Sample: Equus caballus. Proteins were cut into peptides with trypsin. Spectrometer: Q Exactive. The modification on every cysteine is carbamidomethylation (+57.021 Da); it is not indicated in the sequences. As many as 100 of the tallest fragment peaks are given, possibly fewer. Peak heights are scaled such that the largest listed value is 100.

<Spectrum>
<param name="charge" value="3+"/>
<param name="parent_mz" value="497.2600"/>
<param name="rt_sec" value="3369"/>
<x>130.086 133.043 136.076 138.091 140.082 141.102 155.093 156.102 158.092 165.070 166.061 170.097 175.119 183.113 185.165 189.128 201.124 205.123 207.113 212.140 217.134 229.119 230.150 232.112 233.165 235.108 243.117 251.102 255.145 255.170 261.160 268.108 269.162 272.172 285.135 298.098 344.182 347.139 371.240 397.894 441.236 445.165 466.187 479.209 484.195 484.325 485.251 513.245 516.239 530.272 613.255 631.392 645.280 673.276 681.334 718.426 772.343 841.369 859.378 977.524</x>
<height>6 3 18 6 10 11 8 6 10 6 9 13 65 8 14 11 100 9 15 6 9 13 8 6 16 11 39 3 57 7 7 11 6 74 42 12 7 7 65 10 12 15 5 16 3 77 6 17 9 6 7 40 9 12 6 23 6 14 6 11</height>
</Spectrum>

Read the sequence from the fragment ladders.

With m/z 497.2600 and charge 3+, the precursor has a neutral mass of 1488.758 Da.

In the y series, reading runs from the C-terminus and begins at water plus a proton (19.018):
y1 175.119: +156.101 = R
y2 272.172: +97.053 = P
y3 371.240: +99.068 = V
y4 484.325: +113.085 = L/I
y5 631.392: +147.067 = F
y6 718.426: +87.034 = S
y8 977.524: +259.098 = a gap that may be C(+57.02) + V, or M + Q (this step gives no order)
From: last y ion; to: whole peptide (MH+); difference: 512.24 = an unassigned stretch

In the b series, reading runs from the N-terminus and begins at a proton (1.007):
b2 229.119: +228.112 = a gap that may be D + L/I, or E + V, or M + P (this step gives no order)
b4 513.245: +284.126 = a gap that may be F + H (this step gives no order)
b5 673.276: +160.031 = C(+57.02)
b6 772.343: +99.067 = V
b7 859.378: +87.035 = S

What the steps support is (228.112 Da)(284.126 Da)CVSFLVPR; they leave the rest open. I and L are not distinguished.

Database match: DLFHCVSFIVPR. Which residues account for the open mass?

- DL: calculated 228.111, observed 228.112
- FH: calculated 284.127, observed 284.126
Whole peptide: calculated 1488.755 Da, measured 1488.758.

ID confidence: 0.99
Explained peaks: 201.124 = a2; 484.325 = y4; 272.172 = y2; 371.240 = y3; 175.119 = y1; 255.145 = y2-17; 285.135 = int FH; 631.392 = y5; 718.426 = y6; 513.245 = b4; 233.165 = int LF-28; 207.113 = int SF-28; 445.165 = int FHC; 841.369 = b7-18; 229.119 = b2; 673.276 = b5; 298.098 = int HC; 977.524 = y8; 235.108 = int SF; 158.092 = y1-17; 645.280 = a5; 261.160 = int LF; 347.139 = int CVS; 485.251 = a4; 859.378 = b7; 772.343 = b6; 484.195 = int HCVS; 133.043 = immonium C(cam)